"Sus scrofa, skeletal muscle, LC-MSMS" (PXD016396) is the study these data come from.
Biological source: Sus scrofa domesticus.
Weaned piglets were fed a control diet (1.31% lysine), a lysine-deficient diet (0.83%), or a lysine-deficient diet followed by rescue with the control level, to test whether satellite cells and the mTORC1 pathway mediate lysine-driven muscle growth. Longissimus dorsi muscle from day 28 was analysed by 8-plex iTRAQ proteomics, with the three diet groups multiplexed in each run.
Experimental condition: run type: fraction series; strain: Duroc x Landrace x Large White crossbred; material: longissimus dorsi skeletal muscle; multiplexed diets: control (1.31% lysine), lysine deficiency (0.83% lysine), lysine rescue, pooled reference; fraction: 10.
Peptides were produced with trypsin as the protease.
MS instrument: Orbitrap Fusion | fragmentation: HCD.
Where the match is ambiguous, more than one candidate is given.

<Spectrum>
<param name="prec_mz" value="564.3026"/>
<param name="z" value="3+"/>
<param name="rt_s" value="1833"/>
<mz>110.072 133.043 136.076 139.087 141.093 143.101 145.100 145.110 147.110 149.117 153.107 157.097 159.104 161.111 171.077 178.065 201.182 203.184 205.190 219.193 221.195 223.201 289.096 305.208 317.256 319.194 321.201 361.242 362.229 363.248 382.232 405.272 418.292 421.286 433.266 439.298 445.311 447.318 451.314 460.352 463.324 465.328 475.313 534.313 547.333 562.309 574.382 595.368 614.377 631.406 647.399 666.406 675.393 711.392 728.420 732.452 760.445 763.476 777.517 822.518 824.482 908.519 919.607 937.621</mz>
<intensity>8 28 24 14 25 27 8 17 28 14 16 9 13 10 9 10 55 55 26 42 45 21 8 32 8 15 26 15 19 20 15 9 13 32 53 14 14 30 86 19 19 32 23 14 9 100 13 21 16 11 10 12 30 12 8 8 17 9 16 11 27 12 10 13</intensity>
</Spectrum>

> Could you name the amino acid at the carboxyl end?
Lysine, symbol K.

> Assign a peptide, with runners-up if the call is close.
[iTRAQ8plex]-QEIC[Carbamidomethyl]QNYK[iTRAQ8plex] [99%]

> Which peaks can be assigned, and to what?
b2 562.309; y1 451.314; b1 433.266; cleaved tag 305.208; b3 675.393; immonium C(cam) 133.043; immonium Y 136.076; y2 614.377; a2 534.313; y3-NH3 711.392; a3 647.399; a1 405.272; y3 728.420

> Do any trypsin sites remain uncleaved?
Count: 0.

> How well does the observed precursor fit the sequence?
theoretical_mz=564.3063; error=-6.5 ppm.

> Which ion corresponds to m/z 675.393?
m/z 675.393 represents b3, namely the first 3 residues (QEI), charge 1+.